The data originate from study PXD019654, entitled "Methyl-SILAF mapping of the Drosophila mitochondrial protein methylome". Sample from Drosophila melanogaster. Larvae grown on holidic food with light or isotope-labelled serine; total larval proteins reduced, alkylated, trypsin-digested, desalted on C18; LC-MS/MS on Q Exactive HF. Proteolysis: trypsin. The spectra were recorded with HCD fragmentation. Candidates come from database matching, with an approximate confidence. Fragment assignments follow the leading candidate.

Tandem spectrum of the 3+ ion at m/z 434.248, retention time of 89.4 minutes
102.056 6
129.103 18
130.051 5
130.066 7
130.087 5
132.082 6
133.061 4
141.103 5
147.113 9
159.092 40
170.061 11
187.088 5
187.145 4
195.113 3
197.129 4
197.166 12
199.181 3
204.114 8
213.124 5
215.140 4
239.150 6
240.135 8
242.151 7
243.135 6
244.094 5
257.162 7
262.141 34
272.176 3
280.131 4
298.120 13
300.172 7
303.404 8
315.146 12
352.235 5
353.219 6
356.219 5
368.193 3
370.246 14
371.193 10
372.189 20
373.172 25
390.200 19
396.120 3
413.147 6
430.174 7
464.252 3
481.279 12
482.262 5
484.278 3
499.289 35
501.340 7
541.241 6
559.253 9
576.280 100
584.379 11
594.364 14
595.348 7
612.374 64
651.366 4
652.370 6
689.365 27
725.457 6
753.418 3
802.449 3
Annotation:
mz,ion
147.113,y1 +K
262.141,y2 +D
390.200,y3 +Q
576.280,y4 +W
689.365,y5 +I
802.449,y6 +I
257.162,b2 +KQ
370.246,b3 +L
499.289,b4 +E
612.374,b5 +I
725.457,b6 +I
129.103,y1-H2O
130.087,y1-NH3
372.189,y3-H2O
373.172,y3-NH3
187.088,y3-NH3 2+
559.253,y4-NH3
280.131,y4-NH3 2+
239.150,b2-H2O
240.135,b2-NH3
352.235,b3-H2O
353.219,b3-NH3
481.279,b4-H2O
482.262,b4-NH3
594.364,b5-H2O
595.348,b5-NH3
584.379,a5
215.140,internal LE-CO
242.151,internal QL
243.135,internal LE
244.094,internal QD
272.176,internal IW-CO
300.172,internal IW
315.146,internal WQ
356.219,internal LEI
371.193,internal QLE
430.174,internal WQD
484.278,internal QLEI
102.056,imm E
159.092,imm W
Interpretation: KQLEIIWQDK
Probability correct: 99%
Mods: none | Formula: C60H97N15O17 | Theoretical neutral mass: 1299.7187 Da | Bonds covered: 8 of 9 | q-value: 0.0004 | Measured neutral mass: 1299.722 Da | Order taken from the database: K1-Q2